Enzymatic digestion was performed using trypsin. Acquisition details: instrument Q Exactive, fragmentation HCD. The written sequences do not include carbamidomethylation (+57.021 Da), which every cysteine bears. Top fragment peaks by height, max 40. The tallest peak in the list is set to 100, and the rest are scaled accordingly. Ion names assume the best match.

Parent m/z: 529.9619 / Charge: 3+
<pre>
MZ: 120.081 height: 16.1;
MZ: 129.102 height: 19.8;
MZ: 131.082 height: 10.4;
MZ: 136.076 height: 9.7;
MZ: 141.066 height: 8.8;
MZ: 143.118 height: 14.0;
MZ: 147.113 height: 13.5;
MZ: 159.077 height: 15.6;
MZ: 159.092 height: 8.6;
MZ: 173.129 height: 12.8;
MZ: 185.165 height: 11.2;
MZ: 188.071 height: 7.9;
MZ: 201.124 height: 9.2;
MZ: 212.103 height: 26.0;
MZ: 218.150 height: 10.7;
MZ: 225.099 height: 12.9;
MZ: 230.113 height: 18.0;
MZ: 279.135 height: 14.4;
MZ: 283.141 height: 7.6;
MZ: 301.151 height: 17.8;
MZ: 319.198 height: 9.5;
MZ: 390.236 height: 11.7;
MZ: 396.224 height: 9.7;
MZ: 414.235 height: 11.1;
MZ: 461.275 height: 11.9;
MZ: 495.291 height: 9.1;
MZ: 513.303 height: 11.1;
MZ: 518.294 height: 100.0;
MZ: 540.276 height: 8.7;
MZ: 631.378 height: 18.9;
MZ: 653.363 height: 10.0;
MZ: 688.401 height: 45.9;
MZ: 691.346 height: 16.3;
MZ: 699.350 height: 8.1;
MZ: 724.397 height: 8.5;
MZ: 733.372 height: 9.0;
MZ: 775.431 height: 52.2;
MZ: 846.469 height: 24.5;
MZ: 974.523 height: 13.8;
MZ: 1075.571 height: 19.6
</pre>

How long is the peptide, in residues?
Number of residues: 19.

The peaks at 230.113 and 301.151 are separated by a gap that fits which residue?
A difference of 71.038 is observed; it matches alanine (A), residue mass 71.037.

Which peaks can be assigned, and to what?
y1 147.113, y2 218.150, y3 319.198, y4 390.236, y5 461.275, y6 518.294, y7 631.378, y8 688.401, y9 775.431, y10 846.469, y12 974.523, y13 1075.571, b2 159.077, b3 230.113, b4 301.151, b5 414.235, b6 513.303, y1-H2O 129.102, y2-NH3 201.124, b2-H2O 141.066, b3-H2O 212.103, b4-H2O 283.141, b5-H2O 396.224, b6-H2O 495.291, b8-H2O 653.363, b9-H2O 724.397, a2 131.082

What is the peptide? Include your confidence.
1. GTAALVTGAASGLGAATAK (very high, 99%)

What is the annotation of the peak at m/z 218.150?
The ion at m/z 218.150 is y2, corresponding to the last 2 residues (AK), charge 1+.

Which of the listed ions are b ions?
b2, b3, b4, b5 and b6.